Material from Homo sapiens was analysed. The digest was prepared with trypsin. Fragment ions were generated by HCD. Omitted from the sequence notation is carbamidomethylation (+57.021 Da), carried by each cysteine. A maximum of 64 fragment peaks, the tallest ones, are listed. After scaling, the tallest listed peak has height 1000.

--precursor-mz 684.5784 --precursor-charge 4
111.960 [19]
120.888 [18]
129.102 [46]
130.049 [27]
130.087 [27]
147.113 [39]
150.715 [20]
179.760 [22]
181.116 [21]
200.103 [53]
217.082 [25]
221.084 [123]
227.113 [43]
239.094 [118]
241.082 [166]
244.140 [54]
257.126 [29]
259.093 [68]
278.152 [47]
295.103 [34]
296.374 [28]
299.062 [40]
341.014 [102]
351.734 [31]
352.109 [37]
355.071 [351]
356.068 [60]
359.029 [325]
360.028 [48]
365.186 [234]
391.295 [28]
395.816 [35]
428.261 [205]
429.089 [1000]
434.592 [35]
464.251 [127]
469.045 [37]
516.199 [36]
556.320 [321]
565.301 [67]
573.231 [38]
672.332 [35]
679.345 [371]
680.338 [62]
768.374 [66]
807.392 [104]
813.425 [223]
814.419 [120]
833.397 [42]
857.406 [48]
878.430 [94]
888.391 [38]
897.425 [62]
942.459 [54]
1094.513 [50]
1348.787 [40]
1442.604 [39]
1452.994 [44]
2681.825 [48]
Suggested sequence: SRLAQQEEEEGQGKASEAQNTVSMK
Probability: 0.99
Also possible: none found
Modified residues: none
Calculated mass: 2734.2828 Da
Precursor mass error: +0.6 ppm
Intensity explained: 39%
Protein match: Coiled-coil domain-containing protein 33 (CCDC33, Q8N5R6)
Location: 668-692
Protein's organism: Homo sapiens
Precursor neutral mass: 2734.284 Da
Fragment ions: {"y(1)": 147.113, "y(2)": 278.152, "y(3)": 365.186, "y(4)": 464.251, "y(5)": 565.301, "y(6)": 679.345, "y(7)": 807.392, "y(8)": 878.430, "y(10)": 1094.513, "y(15)++": 768.374, "y(17)++": 897.425, "b(2)": 244.140, "b(4)": 428.261, "b(5)": 556.320, "b(7)": 813.425, "b(8)": 942.459, "y(1)-H2O": 129.102, "y(1)-NH3": 130.087, "b(2)-NH3": 227.113}